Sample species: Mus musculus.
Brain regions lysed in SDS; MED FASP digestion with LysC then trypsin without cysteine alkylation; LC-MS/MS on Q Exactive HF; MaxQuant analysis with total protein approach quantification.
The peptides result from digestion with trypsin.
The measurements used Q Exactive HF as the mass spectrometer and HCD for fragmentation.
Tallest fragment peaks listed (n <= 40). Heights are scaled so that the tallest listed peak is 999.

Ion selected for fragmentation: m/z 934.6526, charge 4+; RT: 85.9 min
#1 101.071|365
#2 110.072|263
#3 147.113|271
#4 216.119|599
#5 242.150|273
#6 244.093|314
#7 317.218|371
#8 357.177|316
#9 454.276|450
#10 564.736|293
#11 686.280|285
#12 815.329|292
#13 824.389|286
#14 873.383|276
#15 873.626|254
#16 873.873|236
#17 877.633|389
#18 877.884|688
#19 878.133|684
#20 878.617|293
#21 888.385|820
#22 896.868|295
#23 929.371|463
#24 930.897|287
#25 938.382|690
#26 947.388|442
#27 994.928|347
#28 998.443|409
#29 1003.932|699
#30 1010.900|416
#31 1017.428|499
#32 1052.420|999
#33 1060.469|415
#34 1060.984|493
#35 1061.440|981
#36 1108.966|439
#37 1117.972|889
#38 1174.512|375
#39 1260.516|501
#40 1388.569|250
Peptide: (ac)-ADPRQEFDTMEDHAGDYTLLQDQEGDM(ox)DHGLK
P(correct): 0.90
Modifications: acetylation on the N-terminus and oxidation on M27; Molecular formula: C155H231N43O61S2; Calculated monoisotopic mass: 3734.5737 Da; Mass error: +2.0 ppm; Share of listed intensity explained: 61%; Backbone bonds with an ion: 11 of 31; Protein: Microtubule-associated protein tau (Mapt, P10637); Residues: 2-33; Taxon: Mus musculus; Observed mass: 3734.581 Da; Order not fixed by the main ion series: A1-D2, P3-D16, T18-L19, D22-Q23, G25-D28, G30-L31
Fragment assignments:
- y1 +K, 147.113
- y3 +GL, 317.218
- y4 +H, 454.276
- y8, 888.385
- y9 +E, 1017.428
- y11 +DQ, 1260.516
- y12 +Q, 1388.569
- y30⁴⁺, 877.633
- b16²⁺, 929.371
- b17²⁺ +Y, 1010.900
- b19²⁺ +TL, 1117.972
- b20²⁺ +L, 1174.512
- y8-CH4SO, 824.389
- y10-NH3²⁺, 564.736
- y12-NH3²⁺, 686.280
- b18-H2O²⁺, 1052.420
- b19-H2O²⁺, 1108.966
- int. LQ, 242.150
- int. QD, 244.093
- int. LQD, 357.177
- Imm-Q, 101.071
- Imm-H, 110.072
- y30⁴⁺ iso1, 877.884
- y30⁴⁺ iso2, 878.133